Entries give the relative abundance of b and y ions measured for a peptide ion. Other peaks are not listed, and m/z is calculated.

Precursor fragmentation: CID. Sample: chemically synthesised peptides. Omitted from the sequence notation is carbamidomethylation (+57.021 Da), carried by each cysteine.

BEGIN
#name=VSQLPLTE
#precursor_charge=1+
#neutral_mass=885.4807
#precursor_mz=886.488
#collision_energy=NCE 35
# Mass,int,annotation
249.108,10,y2
315.166,20,b3
428.250,70,b4
459.245,1000,y4
525.303,30,b5
572.329,130,y5
638.387,150,b6
700.388,40,y6
739.435,330,b7
END

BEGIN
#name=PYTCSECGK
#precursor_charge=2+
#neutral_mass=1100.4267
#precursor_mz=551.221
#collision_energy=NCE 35
# Mass,int,annotation
204.134,20,y2
261.123,160,b2
362.171,80,b3
364.165,90,y3
421.163,20,y7^2+
493.208,80,y4
502.694,70,y8^2+
522.202,60,b4
580.240,110,y5
609.234,10,b5
738.276,40,b6
740.270,260,y6
841.318,1000,y7
898.307,10,b7
955.328,20,b8
1004.381,150,y8
END

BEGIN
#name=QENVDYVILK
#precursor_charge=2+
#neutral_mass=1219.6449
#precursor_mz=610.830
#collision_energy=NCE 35
# Mass,int,annotation
258.108,40,b2
260.197,80,y2
372.151,20,b3
373.281,140,y3
471.220,20,b4
472.349,170,y4
482.279,50,y8^2+
586.247,50,b5
635.413,230,y5
749.310,30,b6
750.440,1000,y6
849.508,80,y7
961.463,20,b8
963.551,150,y8
1074.547,20,b9
END

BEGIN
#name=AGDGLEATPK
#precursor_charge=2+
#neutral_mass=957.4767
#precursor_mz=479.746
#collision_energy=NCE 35
# Mass,int,annotation
147.113,20,y1
244.093,560,b3
301.114,100,b4
345.213,440,y3
414.198,380,b5
415.716,250,y8^2+
416.250,340,y4
444.227,80,y9^2+
543.241,160,b6
545.293,1000,y5
614.278,220,b7
658.377,200,y6
715.326,610,b8
812.378,30,b9
830.425,260,y8
887.447,80,y9
END